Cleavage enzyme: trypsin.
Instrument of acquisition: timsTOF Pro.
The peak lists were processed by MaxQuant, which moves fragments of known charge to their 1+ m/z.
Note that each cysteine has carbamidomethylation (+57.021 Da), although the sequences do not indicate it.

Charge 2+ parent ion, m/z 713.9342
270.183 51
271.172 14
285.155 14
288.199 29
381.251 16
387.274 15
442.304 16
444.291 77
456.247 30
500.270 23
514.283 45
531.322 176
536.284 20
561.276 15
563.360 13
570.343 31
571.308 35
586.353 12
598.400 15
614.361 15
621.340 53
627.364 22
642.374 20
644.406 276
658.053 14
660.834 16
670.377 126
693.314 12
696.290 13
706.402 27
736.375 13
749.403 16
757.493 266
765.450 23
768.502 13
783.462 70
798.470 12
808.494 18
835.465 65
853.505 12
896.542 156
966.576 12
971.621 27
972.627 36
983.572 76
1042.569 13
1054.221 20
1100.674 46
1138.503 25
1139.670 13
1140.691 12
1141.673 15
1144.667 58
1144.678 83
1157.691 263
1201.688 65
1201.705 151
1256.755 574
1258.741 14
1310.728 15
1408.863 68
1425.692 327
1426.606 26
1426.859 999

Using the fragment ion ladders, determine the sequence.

A precursor at m/z 713.9342 with charge 2+ means a neutral mass of 1425.854 Da.

y ladder (C-terminus first), start = water + proton (19.018):
y2 288.199: +269.181 = a gap that could be L/I + R
y3 387.274: +99.075 = V
y4 444.291: +57.017 = G
y5 531.322: +87.031 = S
y6 644.406: +113.084 = L/I
y7 757.493: +113.087 = L/I
y 971.621: +214.128 = a gap that could be L/I + T
y 1100.674: +129.053 = E
y 1157.691: +57.017 = G
y 1256.755: +99.064 = V
Remaining mass between the last y ion and MH+: 170.11 = a gap that could be A + V, or G + L/I

Stepping through the b ions from the N-terminus, beginning from a proton (1.007):
b 270.183: +269.176 = a gap that could be L/I + R
b 456.247: +186.064 = a gap that could be W, or A + D, or E + G
b 670.377: +214.130 = a gap that could be L/I + T
b 783.462: +113.085 = L/I
b 896.542: +113.080 = L/I
b 983.572: +87.030 = S
b 1139.670: +156.098 = a gap that could be R, or G + V
Interval from the last b ion to the full peptide (MH+ less H2O): 269.18 = a gap that could be L/I + R

That gives (170.11 Da)VGE(214.130 Da)LLSGV(269.181 Da); these steps do not settle the rest. Read L as L or I.

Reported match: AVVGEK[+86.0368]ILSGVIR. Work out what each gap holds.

AV accounts for the 170.11 gap (calc. 170.106).
K[+86.0368] accounts for the 214.130 gap (calc. 214.132).
IR accounts for the 269.181 gap (calc. 269.185).
Its calculated mass is 1425.856 Da, and the precursor gives 1425.854.

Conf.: 0.90
Explained peaks: 288.199: y2 | 387.274: y3 | 444.291: y4 | 531.322: y5 | 644.406: y6 | 757.493: y7 | 971.621: y8 | 1100.674: y9 | 1157.691: y10 | 1256.755: y11 | 270.183: b3 | 456.247: b5 | 670.377: b6 | 783.462: b7 | 896.542: b8 | 983.572: b9 | 1139.670: b11 | 570.343: b11++ | 271.172: y2-NH3 | 765.450: b7-H2O | 1426.859: precursor | 500.270: internal VGEK[+86.0368] | 514.283: internal GEK[+86.0368]I